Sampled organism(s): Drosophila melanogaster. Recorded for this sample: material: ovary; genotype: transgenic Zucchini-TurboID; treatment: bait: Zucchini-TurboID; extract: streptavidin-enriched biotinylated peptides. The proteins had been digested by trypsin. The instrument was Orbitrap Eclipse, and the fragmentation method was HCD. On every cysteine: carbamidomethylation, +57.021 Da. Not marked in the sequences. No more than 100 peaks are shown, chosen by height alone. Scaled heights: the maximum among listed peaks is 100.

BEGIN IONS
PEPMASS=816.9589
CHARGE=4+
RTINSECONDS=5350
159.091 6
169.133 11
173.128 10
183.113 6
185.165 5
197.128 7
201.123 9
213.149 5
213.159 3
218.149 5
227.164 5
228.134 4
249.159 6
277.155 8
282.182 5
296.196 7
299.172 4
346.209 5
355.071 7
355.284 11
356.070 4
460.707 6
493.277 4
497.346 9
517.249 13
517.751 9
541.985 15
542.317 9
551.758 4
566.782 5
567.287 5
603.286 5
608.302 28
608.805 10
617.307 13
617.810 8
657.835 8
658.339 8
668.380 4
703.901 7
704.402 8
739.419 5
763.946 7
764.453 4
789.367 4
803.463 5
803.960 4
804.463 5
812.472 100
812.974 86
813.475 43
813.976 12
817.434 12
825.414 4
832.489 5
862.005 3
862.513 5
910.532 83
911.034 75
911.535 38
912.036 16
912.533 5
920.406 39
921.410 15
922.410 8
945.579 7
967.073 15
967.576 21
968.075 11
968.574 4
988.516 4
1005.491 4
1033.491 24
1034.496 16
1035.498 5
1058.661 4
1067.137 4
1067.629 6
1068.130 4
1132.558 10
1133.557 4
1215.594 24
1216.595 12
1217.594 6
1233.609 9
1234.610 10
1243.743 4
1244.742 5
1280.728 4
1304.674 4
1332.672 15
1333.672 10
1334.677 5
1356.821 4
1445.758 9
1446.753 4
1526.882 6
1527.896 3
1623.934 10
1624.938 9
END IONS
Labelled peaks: 218.149 (y2 +AK) | 346.209 (y4 +GA) | 493.277 (y5 +F) | 1526.882 (y15) | 763.946 (y15(2+)) | 1623.934 (y16 +P) | 812.472 (y16(2+)) | 541.985 (y16(3+)) | 862.005 (y17(2+) +V) | 910.532 (y18(2+) +P) | 967.073 (y19(2+) +L) | 1067.137 (y21(2+) +TV) | 603.286 (b5) | 789.367 (b6 +W) | 920.406 (b7 +M) | 460.707 (b7(2+)) | 1033.491 (b8 +I) | 517.249 (b8(2+)) | 1132.558 (b9 +V) | 566.782 (b9(2+)) | 1233.609 (b10 +T) | 617.307 (b10(2+)) | 1332.672 (b11 +V) | 1445.758 (b12 +L) | 201.123 (y2-NH3) | 1215.594 (b10-H2O) | 608.302 (b10-H2O(2+)) | 657.835 (b11-H2O(2+)) | 1005.491 (a8) | 1304.674 (a11) | 169.133 (PV-CO internal) | 185.165 (IV-CO internal) | 197.128 (PV internal) | 213.159 (IV internal) | 282.182 (PLA internal) | 159.091 (imm W) | 517.751 (b8(2+) 13C) | 542.317 (y16(3+) 13C) | 567.287 (b9(2+) 13C) | 608.805 (b10-H2O(2+) 13C) | 617.810 (b10(2+) 13C) | 658.339 (b11-H2O(2+) 13C) | 764.453 (y15(2+) 13C) | 812.974 (y16(2+) 13C) | 813.475 (y16(2+) 13C2) | 813.976 (y16(2+) 13C3) | 862.513 (y17(2+) 13C) | 911.034 (y18(2+) 13C) | 911.535 (y18(2+) 13C2) | 912.036 (y18(2+) 13C3) | 921.410 (b7 13C) | 922.410 (b7 13C2) | 967.576 (y19(2+) 13C) | 968.075 (y19(2+) 13C2) | 968.574 (y19(2+) 13C3) | 1034.496 (b8 13C) | 1035.498 (b8 13C2) | 1067.629 (y21(2+) 13C) | 1068.130 (y21(2+) 13C2) | 1133.557 (b9 13C) | 1216.595 (b10-H2O 13C) | 1217.594 (b10-H2O 13C2) | 1234.610 (b10 13C) | 1333.672 (b11 13C) | 1334.677 (b11 13C2) | 1446.753 (b12 13C) | 1527.896 (y15 13C) | 1624.938 (y16 13C)
Best hit: YARPDWMIVTVLPVPPLAVRPAVVMFGAAK
Estimated confidence: confident
Also possible: none in contention
Mods: none
Chemical formula: C155H246N38O35S2
Precursor error: -0.4 ppm
Share of listed intensity explained: 84%
Bond coverage: 14 of 29
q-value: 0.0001
Observed mass: 3263.806 Da
Residues whose order the peaks leave open: Y1-D5, P16-M25, G27-A28, A29-K30